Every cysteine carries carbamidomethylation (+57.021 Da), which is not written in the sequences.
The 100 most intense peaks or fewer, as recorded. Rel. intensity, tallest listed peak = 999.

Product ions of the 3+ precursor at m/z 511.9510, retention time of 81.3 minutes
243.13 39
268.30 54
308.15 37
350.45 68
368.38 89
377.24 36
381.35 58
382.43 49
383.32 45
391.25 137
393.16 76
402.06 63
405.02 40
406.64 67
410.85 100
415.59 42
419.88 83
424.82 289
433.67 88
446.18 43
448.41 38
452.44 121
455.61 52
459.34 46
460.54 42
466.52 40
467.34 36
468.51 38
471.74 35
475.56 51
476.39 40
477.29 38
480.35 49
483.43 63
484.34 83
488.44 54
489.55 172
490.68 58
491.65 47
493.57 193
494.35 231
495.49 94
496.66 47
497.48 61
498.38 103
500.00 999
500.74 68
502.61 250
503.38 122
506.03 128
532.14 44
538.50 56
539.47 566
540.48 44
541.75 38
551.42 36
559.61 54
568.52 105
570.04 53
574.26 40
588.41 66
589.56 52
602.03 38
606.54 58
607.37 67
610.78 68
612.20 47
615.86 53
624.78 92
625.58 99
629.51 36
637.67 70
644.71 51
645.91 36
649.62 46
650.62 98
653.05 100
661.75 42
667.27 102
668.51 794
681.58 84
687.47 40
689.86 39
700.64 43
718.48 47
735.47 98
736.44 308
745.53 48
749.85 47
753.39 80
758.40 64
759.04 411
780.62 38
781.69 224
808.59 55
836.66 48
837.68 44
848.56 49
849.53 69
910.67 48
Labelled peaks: 268.30 y2, 381.35 y3, 452.44 y4, 539.47 y5, 668.51 y6, 781.69 y7, 391.25 y7++, 910.67 y8, 653.05 y11++, 753.39 b6, 498.38 b8++, 735.47 b6-H2O, 368.38 b6-H2O++, 424.82 b7-H2O++, 489.55 b8-H2O++, 568.52 b10-H2O++, 681.58 b12-H2O++, 506.03 precursor-H2O+++, 540.48 y5 M+1
Leading candidate: QTK(+8)EEELESALLK(+8), 0.99
Modifications: a heavy SILAC label on K3 and a heavy SILAC label on K13 | Matched intensity: 33% | Bonds covered: 8 of 12 | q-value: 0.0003 | Taxon: Staphylococcus aureus | Neutral mass: 1532.831 Da

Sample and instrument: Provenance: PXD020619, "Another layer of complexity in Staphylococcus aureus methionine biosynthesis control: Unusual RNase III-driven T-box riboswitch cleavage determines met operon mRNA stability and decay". Sample from Staphylococcus aureus subsp. aureus str. Newman. Enzyme used for proteolysis: trypsin. Peptide fragmentation: CID. Fragment tolerance: 0.5 m/z.